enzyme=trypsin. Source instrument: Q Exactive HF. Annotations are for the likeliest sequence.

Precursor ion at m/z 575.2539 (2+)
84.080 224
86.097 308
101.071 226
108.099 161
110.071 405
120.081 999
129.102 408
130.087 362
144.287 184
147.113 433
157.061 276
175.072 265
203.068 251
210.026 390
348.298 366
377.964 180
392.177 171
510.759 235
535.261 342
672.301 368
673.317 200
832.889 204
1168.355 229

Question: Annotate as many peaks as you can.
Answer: immonium F 120.081, y1 147.113, y1-H2O 129.102, immonium H 110.071, y5 672.301, y1-NH3 130.087, y4 535.261, immonium L/I 86.097, a2 175.072, b2 203.068, immonium Q 101.071, immonium K-NH3 84.080, y6-NH3++ 392.177

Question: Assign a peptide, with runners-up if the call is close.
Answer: SDFQHDC(+57.02)LK (very strong, 98%)